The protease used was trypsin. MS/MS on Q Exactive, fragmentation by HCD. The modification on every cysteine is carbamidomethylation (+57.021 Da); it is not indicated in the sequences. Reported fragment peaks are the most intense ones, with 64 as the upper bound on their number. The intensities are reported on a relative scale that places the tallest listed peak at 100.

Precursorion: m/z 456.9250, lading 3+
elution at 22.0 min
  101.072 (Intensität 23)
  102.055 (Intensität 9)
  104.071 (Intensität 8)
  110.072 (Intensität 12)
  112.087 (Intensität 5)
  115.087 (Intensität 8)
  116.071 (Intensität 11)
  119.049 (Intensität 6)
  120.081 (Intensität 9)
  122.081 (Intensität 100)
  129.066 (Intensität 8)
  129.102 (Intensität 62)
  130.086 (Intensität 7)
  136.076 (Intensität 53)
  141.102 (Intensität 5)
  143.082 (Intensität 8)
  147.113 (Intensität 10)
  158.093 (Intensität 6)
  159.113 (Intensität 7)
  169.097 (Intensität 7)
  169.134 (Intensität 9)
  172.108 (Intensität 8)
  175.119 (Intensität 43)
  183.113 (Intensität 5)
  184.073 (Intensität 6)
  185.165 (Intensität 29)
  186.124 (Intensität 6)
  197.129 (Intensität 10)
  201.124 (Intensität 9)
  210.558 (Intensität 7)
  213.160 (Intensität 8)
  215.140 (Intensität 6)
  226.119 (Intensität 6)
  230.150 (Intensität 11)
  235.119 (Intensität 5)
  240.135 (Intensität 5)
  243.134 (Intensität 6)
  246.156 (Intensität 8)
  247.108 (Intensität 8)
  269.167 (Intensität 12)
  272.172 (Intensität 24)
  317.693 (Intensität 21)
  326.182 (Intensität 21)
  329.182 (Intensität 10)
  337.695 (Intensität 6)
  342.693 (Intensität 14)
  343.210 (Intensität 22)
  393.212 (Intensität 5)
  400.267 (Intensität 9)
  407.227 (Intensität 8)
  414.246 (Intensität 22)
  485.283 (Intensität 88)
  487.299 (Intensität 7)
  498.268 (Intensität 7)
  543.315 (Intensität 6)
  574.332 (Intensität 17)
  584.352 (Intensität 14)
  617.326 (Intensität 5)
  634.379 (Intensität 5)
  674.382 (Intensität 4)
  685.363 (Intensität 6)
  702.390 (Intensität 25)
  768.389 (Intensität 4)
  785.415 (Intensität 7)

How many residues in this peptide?
13 residues in total.

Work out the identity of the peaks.
y1 +R = 175.12; y2 +A = 246.16; y3 +P = 343.21; y3²⁺ = 172.11; y4 +A = 414.25; y5 +A = 485.28; y6 +V = 584.35; b2 +TK = 230.15; b5 +IEA = 543.32; b6²⁺ +N = 329.18; b7 +Q = 785.42; b7²⁺ = 393.21; y1-NH3 = 158.09; y3-NH3 = 326.18; b7-NH3 = 768.39; AAP internal = 240.14; immonium Q = 101.07; immonium E = 102.06; immonium R-NH3 = 112.09

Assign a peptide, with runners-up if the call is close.
TKIEANQVAAPAR [high, 99%]

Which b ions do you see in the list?
b2, b5, b6 and b7.

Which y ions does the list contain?
y1, y2, y3, y4, y5 and y6.